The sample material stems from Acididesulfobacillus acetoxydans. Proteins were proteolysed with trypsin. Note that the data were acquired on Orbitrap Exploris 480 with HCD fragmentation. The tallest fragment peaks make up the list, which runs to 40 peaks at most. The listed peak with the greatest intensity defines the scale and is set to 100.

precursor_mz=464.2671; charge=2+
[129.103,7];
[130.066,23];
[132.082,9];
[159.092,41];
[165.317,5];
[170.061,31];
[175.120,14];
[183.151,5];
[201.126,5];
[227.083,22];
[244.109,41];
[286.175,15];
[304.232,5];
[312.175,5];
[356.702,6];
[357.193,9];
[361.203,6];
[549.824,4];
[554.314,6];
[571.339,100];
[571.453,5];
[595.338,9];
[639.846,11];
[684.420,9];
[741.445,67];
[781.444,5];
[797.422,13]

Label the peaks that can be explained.
159.092 [immonium W] | 175.120 [y1] | 244.109 [b2] | 286.175 [y4^2] | 357.193 [b3] | 361.203 [y2] | 554.314 [y4-NH3] | 571.339 [y4] | 684.420 [y5] | 741.445 [y6]

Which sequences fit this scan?
- WGLPIWR (confident)

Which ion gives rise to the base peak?
The signal at m/z 571.339 is annotated y4: the last 4 residues (PIWR), charge 1+.